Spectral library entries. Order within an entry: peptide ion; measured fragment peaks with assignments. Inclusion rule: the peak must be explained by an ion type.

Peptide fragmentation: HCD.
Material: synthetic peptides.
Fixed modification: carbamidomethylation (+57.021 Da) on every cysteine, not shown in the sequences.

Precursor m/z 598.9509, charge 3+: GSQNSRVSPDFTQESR
101.071 35 imm. Q
117.066 19 a2
120.081 65 imm. F
127.050 14 b2-H2O
145.061 23 b2
158.092 8 y1-NH3
175.119 24 y1
185.092 16 SP internal
198.087 9 SQ-H2O internal
213.086 43 PD internal
216.097 8 SQ internal
230.113 13 TQ internal
245.123 10 a3
255.108 10 b3-H2O
262.151 76 y2
300.119 9 SPD internal
391.192 42 y3
490.227 17 y8++
501.240 9 y4-H2O
502.224 24 y4-NH3
519.252 78 y4
602.297 9 a6
620.299 97 y5
630.294 29 b6
661.328 8 y11++
701.370 13 a7
704.844 38 y12++
729.367 13 b7
749.360 10 y6-H2O
752.857 14 y13-H2O++
753.359 23 y13-NH3++
761.865 98 y13++
767.368 100 y6
788.404 30 a8
798.384 12 b8-H2O
816.396 38 b8
817.386 39 y14-NH3++
825.895 43 y14++
882.396 47 y7
979.447 64 y8
1011.450 11 b10-NH3
1028.477 41 b10
1066.479 16 y9
1165.540 8 y10
Confidence in the match: 0.99

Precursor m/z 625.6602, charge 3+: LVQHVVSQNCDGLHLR
101.071 10 imm. Q
110.071 47 imm. H
133.043 16 imm. C(cam)
171.149 12 VV-CO internal
175.119 40 y1
185.165 52 a2
199.144 6 VV internal
209.139 24 HV-CO internal
213.135 25 y3++
213.160 16 b2
216.099 11 SQ internal
228.134 7 VQ internal
237.135 27 HV internal
251.150 8 LH internal
266.124 17 QH internal
288.203 35 y2
298.187 17 y5++
308.173 8 GLH internal
336.203 8 HVV internal
341.218 10 b3
365.193 30 VQH internal
408.234 11 y3-NH3
425.260 61 y3
427.204 7 y7-NH3++
435.716 8 y7++
446.252 6 b8++
450.283 18 a4
464.262 15 VQHV internal
478.277 33 b4
538.346 13 y4
548.257 8 y9-NH3++
549.350 17 a5
577.346 50 b5
591.771 7 y10-NH3++
595.367 100 y5
676.416 30 b6
693.369 8 y6-NH3
710.394 58 y6
745.442 10 b7-H2O
763.445 9 b7
870.425 36 y7
891.509 7 b8
967.443 9 y8-NH3
984.467 33 y8
1095.497 6 y9-NH3
1182.534 12 y10-NH3
1199.558 22 y10
1298.626 13 y11
Confidence in the match: 0.99

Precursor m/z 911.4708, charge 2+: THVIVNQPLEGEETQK
110.071 3 imm. H
129.102 5 y1-H2O
211.118 6 a2
239.114 90 b2
338.182 100 b3
376.219 14 y3
423.274 10 a4
451.267 34 b4
505.257 9 y4
550.334 16 b5
664.377 11 b6
691.327 17 y6
792.438 17 b7
820.366 12 y7
1030.502 55 y9
1131.599 6 b10
1140.554 6 y10-H2O
1272.612 19 y11
1371.683 29 y12
1484.756 27 y13
1583.813 10 y14
Confidence in the match: 0.99

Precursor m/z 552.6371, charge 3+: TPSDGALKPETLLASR
157.097 8 PS-CO internal
171.113 43 a2
175.119 6 y1
181.098 3 b2-H2O
185.092 10 PS internal
199.108 44 b2
203.066 3 SD internal
227.103 13 PE internal
242.186 15 LK internal
244.093 12 DGA internal
260.088 7 SDG internal
262.151 5 y2
282.109 4 PSD-H2O internal
286.140 5 b3
300.119 12 PSD internal
328.151 6 PET internal
331.125 19 SDGA internal
333.188 23 y3
357.178 5 DGAL internal
383.154 3 b4-H2O
401.167 7 b4
428.177 11 PSDGA internal
434.748 12 y8-H2O++
441.235 3 PETL internal
443.753 56 y8++
446.272 34 y4
501.230 3 a6
507.802 21 y9++
511.215 8 b6-H2O
518.955 100 y15+++
529.226 8 b6
541.260 10 PSDGAL internal
546.634 13 parent-H2O+++
559.357 17 y5
564.343 4 y10++
599.862 4 y11++
614.315 4 a7
624.299 6 b7-H2O
628.373 34 y12++
642.305 6 b7
660.405 33 y6
685.886 31 y13++
720.397 10 y14-H2O++
729.402 91 y14++
777.929 15 y15++
789.447 13 y7
868.491 4 y8-H2O
886.500 100 y8
1014.595 9 y9
1127.677 3 y10
Confidence in the match: 0.99

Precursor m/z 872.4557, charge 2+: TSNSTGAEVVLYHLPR
161.091 11 a2
171.075 6 b2-H2O
175.119 20 y1
189.085 14 b2
202.081 14 SN internal
211.143 6 LP internal
272.172 69 y2
285.117 10 b3-H2O
303.128 15 b3
359.153 8 TGAE internal
372.150 12 b4-H2O
385.256 36 y3
390.160 8 b4
414.214 7 LYH internal
473.196 9 b5-H2O
522.315 44 y4
601.261 6 b7-H2O
627.351 10 y11++
677.870 5 y12++
685.377 69 y5
721.385 9 y13++
730.295 6 b8-H2O
748.309 7 b8
778.413 11 y14++
798.462 65 y6
821.935 5 y15++
829.363 6 b9-H2O
847.374 10 b9
863.937 12 parent-NH3++
897.527 80 y7
929.421 5 b10-NH3
996.601 56 y8
1125.636 60 y9
1196.672 30 y10
1236.658 6 y11-NH3
1253.702 100 y11
1354.746 42 y12
1359.653 7 b13
1555.831 7 y14
Confidence in the match: 0.99

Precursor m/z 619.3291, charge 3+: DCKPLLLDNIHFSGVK
110.072 9 imm. H
129.102 100 y1-H2O
130.087 13 y1-NH3
147.113 19 y1
183.149 30 PL-CO internal
199.180 6 LL-CO internal
211.144 40 PL internal
227.176 5 LL internal
248.070 12 a2
276.065 36 b2
285.135 3 HF internal
289.133 12 CK internal
303.203 6 y3
324.228 29 PLL internal
337.685 17 y6++
386.148 3 b3-H2O
390.235 16 y4
394.227 5 y7++
404.160 4 b3
437.312 5 PLLL internal
451.249 7 y8++
452.323 4 KPLL internal
508.761 7 y9++
527.643 6 y14+++
537.304 26 y5
552.341 8 PLLLD internal
565.306 11 y10++
580.988 13 y15+++
613.657 6 parent-NH3+++
614.301 5 b5
621.846 18 y11++
660.344 3 b11++
666.384 3 PLLLDN internal
674.362 40 y6
678.389 8 y12++
717.910 5 y13-H2O++
718.405 9 y13-NH3++
726.915 53 y13++
782.452 3 y14-NH3++
787.447 6 y7
790.963 9 y14++
901.490 10 y8
955.496 5 b8
1016.518 21 y9
1069.540 4 b9
1129.602 18 y10
1242.686 13 y11
Confidence in the match: 0.99